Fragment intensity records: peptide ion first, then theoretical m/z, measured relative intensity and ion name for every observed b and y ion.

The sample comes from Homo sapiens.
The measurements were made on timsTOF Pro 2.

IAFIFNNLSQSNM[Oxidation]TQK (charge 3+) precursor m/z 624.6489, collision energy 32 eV
m/z 332.197 (I=547) <b3>
m/z 362.668 (I=851) <y6^2+>
m/z 376.219 (I=358) <y3>
m/z 523.254 (I=341) <y4>
m/z 592.349 (I=485) <b5>
m/z 637.297 (I=682) <y5>
m/z 640.799 (I=999) <y11^2+>
m/z 706.392 (I=666) <b6>
m/z 724.329 (I=830) <y6>
m/z 820.435 (I=719) <b7>
m/z 852.388 (I=740) <y7>
m/z 933.519 (I=608) <b8>
m/z 939.420 (I=728) <y8>
m/z 1052.504 (I=625) <y9>
m/z 1280.590 (I=292) <y11>

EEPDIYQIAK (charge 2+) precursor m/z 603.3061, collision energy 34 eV
m/z 218.150 (I=886) <y2>
m/z 459.293 (I=723) <y4>
m/z 622.356 (I=999) <y5>
m/z 735.440 (I=238) <y6>
m/z 850.467 (I=848) <y7>
m/z 947.520 (I=816) <y8>

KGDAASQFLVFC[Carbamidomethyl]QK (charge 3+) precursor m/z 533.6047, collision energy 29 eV
m/z 275.171 (I=252) <y2>
m/z 301.151 (I=402) <b3>
m/z 435.202 (I=359) <y3>
m/z 443.225 (I=257) <b5>
m/z 530.257 (I=244) <b6>
m/z 582.270 (I=450) <y4>
m/z 658.315 (I=659) <b7>
m/z 681.339 (I=999) <y5>
m/z 794.423 (I=297) <y6>
m/z 805.384 (I=270) <b8>
m/z 918.468 (I=268) <b9>
m/z 941.491 (I=450) <y7>

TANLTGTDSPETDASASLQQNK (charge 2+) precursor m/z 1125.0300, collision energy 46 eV
m/z 501.267 (I=783) <b5>
m/z 517.273 (I=640) <y4>
m/z 659.336 (I=999) <b7>
m/z 774.363 (I=725) <b8>
m/z 861.395 (I=431) <b9>
m/z 1303.565 (I=333) <b13>
m/z 1475.697 (I=98) <y14>

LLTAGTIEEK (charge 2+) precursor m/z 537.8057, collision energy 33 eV
m/z 227.175 (I=999) <b2>
m/z 328.223 (I=735) <b3>
m/z 518.282 (I=687) <y4>
m/z 619.330 (I=529) <y5>
m/z 676.351 (I=861) <y6>
m/z 747.388 (I=407) <y7>
m/z 848.436 (I=544) <y8>
m/z 928.499 (I=660) <b9>
m/z 961.520 (I=597) <y9>

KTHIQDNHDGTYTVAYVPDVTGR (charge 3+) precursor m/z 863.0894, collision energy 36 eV
m/z 432.257 (I=509) <y4>
m/z 453.738 (I=602) <y8^2+>
m/z 480.293 (I=836) <b4>
m/z 545.257 (I=397) <b9^2+>
m/z 547.283 (I=476) <y5>
m/z 608.352 (I=430) <b5>
m/z 624.292 (I=546) <b11^2+>
m/z 644.336 (I=999) <y6>
m/z 705.823 (I=556) <b12^2+>
m/z 743.405 (I=476) <y7>
m/z 756.347 (I=415) <b13^2+>
m/z 805.882 (I=878) <b14^2+>
m/z 841.400 (I=397) <b15^2+>
m/z 906.468 (I=341) <y8>
m/z 922.932 (I=583) <b16^2+>
m/z 972.466 (I=173) <b17^2+>
m/z 974.480 (I=173) <b8>
m/z 977.505 (I=728) <y9>
m/z 1020.992 (I=462) <b18^2+>
m/z 1076.573 (I=266) <y10>
m/z 1111.030 (I=598) <y20^2+>
m/z 1340.684 (I=546) <y12>

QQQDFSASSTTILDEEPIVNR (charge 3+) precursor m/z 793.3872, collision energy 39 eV
m/z 289.162 (I=738) <y2>
m/z 385.183 (I=999) <b3>
m/z 388.230 (I=807) <y3>
m/z 500.210 (I=153) <b4>
m/z 501.314 (I=605) <y4>
m/z 598.367 (I=787) <y5>
m/z 647.278 (I=541) <b5>
m/z 727.410 (I=384) <y6>
m/z 734.310 (I=546) <b6>
m/z 805.348 (I=526) <b7>
m/z 856.452 (I=684) <y7>
m/z 892.380 (I=571) <b8>
m/z 971.479 (I=753) <y8>
m/z 1084.563 (I=473) <y9>
m/z 1197.647 (I=359) <y10>
m/z 1294.591 (I=350) <b12>
m/z 1298.695 (I=399) <y11>

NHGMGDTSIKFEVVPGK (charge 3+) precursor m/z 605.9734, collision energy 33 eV
m/z 252.109 (I=988) <b2>
m/z 301.187 (I=972) <y3>
m/z 440.171 (I=999) <b4>
m/z 497.193 (I=741) <b5>
m/z 499.324 (I=763) <y5>
m/z 552.327 (I=143) <y10^2+>
m/z 594.777 (I=746) <b11^2+>
m/z 612.219 (I=928) <b6>
m/z 628.366 (I=774) <y6>
m/z 688.875 (I=796) <y13^2+>
m/z 708.832 (I=933) <b13^2+>
m/z 713.267 (I=642) <b7>
m/z 754.395 (I=395) <y14^2+>
m/z 775.435 (I=489) <y7>
m/z 800.299 (I=724) <b8>
m/z 835.404 (I=702) <b16^2+>
m/z 903.530 (I=730) <y8>
m/z 913.383 (I=511) <b9>
m/z 1016.614 (I=714) <y9>
m/z 1041.478 (I=494) <b10>
m/z 1103.646 (I=395) <y10>